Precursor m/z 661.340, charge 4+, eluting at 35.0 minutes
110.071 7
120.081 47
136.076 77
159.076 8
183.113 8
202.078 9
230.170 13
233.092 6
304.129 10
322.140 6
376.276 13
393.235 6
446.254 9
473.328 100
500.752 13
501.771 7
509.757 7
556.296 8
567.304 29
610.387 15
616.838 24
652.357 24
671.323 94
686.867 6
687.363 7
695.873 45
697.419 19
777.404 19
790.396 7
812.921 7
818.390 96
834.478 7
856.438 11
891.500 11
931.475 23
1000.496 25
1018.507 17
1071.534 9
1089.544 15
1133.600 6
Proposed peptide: [TMT6plex]-YYDFLSAYSAVNQGHSHPK[TMT6plex] (confidence 99%)
Modified residues: a TMT 6/10/11-plex tag on the N-terminus and a TMT 6/10/11-plex tag on K19 | Molecular formula: C116[13C]8H178N28[15N]2O34 | Calculated mass: 2641.3331 Da | Backbone bonds with an ion: 17 of 18 | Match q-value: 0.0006 | Stretches of unproven order: N12-Q13
Assignments:
110.071 7 immonium H
120.081 47 immonium F
136.076 77 immonium Y
159.076 8 int(SA)
183.113 8 ?
202.078 9 ?
230.170 13 cleaved tag
233.092 6 ?
304.129 10 int(SAY-H2O)
322.140 6 int(SAY)
376.276 13 y1
393.235 6 b1
446.254 9 y6 2+
473.328 100 y2
500.752 13 ?
501.771 7 y7-NH3 2+
509.757 7 ?
556.296 8 b2
567.304 29 y8 2+
610.387 15 y3
616.838 24 y9 2+
652.357 24 y10 2+
671.323 94 b3
686.867 6 y11-H2O 2+
687.363 7 y11-NH3 2+
695.873 45 y11 2+
697.419 19 y4
777.404 19 y12 2+
790.396 7 a4
812.921 7 y13 2+
818.390 96 b4
834.478 7 y5
856.438 11 y14 2+
891.500 11 y6
931.475 23 b5
1000.496 25 b6-H2O
1018.507 17 b6
1071.534 9 b7-H2O
1089.544 15 b7
1133.600 6 y8

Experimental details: Origin (species): Chryseobacterium sp. P567. Sample conditions: strain: WX1; material: cells; time: 24 h; medium: doxycycline degradation medium. Peptides were produced with trypsin as the protease. Acquisition details: instrument Orbitrap Exploris 480, fragmentation HCD.